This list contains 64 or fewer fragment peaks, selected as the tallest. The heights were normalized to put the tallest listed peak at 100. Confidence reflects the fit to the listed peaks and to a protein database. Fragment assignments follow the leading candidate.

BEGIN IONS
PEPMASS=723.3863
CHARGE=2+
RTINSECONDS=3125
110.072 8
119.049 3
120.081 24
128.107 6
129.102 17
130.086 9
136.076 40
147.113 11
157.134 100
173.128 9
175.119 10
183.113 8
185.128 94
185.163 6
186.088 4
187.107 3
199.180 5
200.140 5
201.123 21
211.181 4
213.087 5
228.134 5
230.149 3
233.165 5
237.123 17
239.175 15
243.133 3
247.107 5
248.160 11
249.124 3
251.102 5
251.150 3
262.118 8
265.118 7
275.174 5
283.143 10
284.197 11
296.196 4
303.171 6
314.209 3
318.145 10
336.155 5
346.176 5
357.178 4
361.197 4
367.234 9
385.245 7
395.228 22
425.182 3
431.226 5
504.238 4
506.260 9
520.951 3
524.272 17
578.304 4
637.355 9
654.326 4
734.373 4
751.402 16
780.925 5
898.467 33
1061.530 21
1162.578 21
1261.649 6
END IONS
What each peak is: 157.134 -> a2, 185.128 -> b2, 136.076 -> Imm-Y, 898.467 -> y7, 120.081 -> Imm-F, 395.228 -> y3, 201.123 -> int. VT, 1162.578 -> y9, 1061.530 -> y8, 524.272 -> y4, 129.102 -> y1-H2O, 237.123 -> int. TY-CO, 751.402 -> y6, 284.197 -> b3, 147.113 -> y1, 248.160 -> y2, 130.086 -> y1-NH3, 367.234 -> b4-H2O, 637.355 -> y5, 506.260 -> y4-H2O, 173.128 -> int. VT-CO, 183.113 -> int. VT-H2O, 262.118 -> int. FN, 265.118 -> int. TY, 385.245 -> b4, 1261.649 -> y10, 228.134 -> int. NI, 247.107 -> int. TY-H2O, 200.140 -> int. NI-CO, 296.196 -> int. LVT-H2O, 734.373 -> y6-NH3, 357.178 -> int. NIE, 249.124 -> int. FT, 425.182 -> int. YFN, 230.149 -> y2-H2O, 314.209 -> int. LVT, 243.133 -> int. IE
Possible sequences:
  ALVTYFNIEFTK	very high
Mods: none
Monoisotopic mass: 1444.7602 Da
Precursor error: -1.5 ppm
Matched intensity: 80%
Bonds covered: 10 of 11
Taxon: Homo sapiens
Precursor neutral mass: 1444.758 Da
Order not shown by the fragments: A1-L2

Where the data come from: The origin of the sample is Homo sapiens. Ion dissociation was performed by HCD.